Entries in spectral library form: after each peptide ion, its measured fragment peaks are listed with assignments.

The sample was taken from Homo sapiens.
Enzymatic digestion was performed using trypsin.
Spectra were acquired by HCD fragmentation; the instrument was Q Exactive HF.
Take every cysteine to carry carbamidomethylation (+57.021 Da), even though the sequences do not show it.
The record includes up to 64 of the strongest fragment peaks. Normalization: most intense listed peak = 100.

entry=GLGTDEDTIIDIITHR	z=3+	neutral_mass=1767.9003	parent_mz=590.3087
1196.66,5 <y10>
1081.63,8 <y9>
980.59,11 <y8>
884.39,2
867.50,33 <y7>
866.39,1
771.32,5 <b8-H2O>
754.42,34 <y6>
753.30,1
732.30,1
714.29,6
670.27,1 <b7-H2O>
639.39,19 <y5>
619.22,3
601.21,3
583.20,3
556.22,1
526.31,19 <y4>
518.17,2
500.17,1
461.15,5 <internal TDED>
443.14,4
441.20,1
413.23,19 <y3>
403.15,1 <internal GTDE>
387.19,1 <internal LGTD>
385.13,1
375.15,1
360.10,5 <internal DED>
346.13,2 <internal TDE>
342.20,1 <internal IID>
329.18,1 <b4>
328.11,2 <internal TDE-H2O>
312.18,4 <y2>
302.78,2
284.16,2
274.10,3 <internal GTD>
256.09,7 <internal GTD-H2O>
245.08,9 <internal DE>
239.11,1 <internal TH>
235.14,3
229.12,3 <internal ID>
228.14,4 <b3>
227.17,1 <internal II>
217.08,7 <internal TD>
215.14,4 <internal TI>
201.12,4 <internal ID-CO>
199.18,4 <internal II-CO>
199.07,1 <internal TD-H2O>
187.14,2 <internal TI-CO>
175.12,17 <y1>
173.13,1
171.11,21 <b2>
159.09,2
159.08,5 <internal GT>
158.09,1 <y1-NH3>
147.11,2
143.12,100 <a2>
141.07,7 <internal GT-H2O>
136.08,9
134.99,1
131.08,5 <internal GT-CO>
130.09,1
129.10,6
//
Probability correct: 99%